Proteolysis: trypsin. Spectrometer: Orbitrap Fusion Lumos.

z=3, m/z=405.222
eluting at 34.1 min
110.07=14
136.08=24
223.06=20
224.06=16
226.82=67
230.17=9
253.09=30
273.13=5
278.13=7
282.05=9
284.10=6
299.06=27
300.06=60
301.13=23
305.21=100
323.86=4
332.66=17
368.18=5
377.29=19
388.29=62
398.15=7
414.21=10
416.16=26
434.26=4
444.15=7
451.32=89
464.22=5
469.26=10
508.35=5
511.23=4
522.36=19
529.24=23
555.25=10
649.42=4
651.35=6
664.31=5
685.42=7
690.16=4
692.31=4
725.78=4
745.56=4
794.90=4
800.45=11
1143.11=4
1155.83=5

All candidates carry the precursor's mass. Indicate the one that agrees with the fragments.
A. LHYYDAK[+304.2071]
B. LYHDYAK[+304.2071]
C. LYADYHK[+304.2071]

Candidate B. Matched b and y ions stand at 5 for A, 8 for B and 2 for C.

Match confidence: 0.99
Interpreted peaks: y1 at 451.32 | y2 at 522.36 | y3 at 685.42 | y4 at 800.45 | y5 2+ at 469.26 | b3 at 414.21 | b4 at 529.24 | b5 at 692.31 | b4-H2O at 511.23 | a5 at 664.31 | int. YHD at 416.16 | immonium H at 110.07 | immonium Y at 136.08 | whole tag at 305.21